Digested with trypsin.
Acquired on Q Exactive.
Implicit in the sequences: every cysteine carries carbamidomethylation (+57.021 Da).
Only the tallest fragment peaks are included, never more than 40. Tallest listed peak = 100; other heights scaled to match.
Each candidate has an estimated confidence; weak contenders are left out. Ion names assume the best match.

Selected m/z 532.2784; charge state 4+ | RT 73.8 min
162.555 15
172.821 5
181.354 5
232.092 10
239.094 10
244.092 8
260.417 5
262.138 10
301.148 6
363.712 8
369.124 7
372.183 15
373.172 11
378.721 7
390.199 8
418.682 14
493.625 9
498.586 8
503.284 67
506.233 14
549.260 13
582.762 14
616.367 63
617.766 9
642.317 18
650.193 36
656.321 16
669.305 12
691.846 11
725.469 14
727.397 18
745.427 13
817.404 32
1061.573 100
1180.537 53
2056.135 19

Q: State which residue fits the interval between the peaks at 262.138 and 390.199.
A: The difference is 128.061, which corresponds to glutamine (Q), residue mass 128.059.

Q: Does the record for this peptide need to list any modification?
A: No modification to report.

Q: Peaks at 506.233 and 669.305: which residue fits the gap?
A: The two peaks differ by 163.072; this matches tyrosine (Y), residue mass 163.063.

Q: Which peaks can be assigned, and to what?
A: 503.28: y4, 616.37: y5, 1180.54: b10-18, 727.40: y6-17, 656.32: b11^2, 372.18: y3-18, 506.23: b4, 549.26: b9^2, 669.31: b5, 373.17: y3-17, 691.85: b12^2, 262.14: y2, 390.20: y3, 244.09: int. QD, 363.71: y6-18^2

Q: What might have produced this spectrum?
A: YRGEYKDNATLAQLLQDK
Chance of being right: 99%

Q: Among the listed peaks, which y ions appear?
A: y2, y3, y4 and y5.

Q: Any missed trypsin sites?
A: The missed-cleavage count is 2, with no cut after R2 and K6.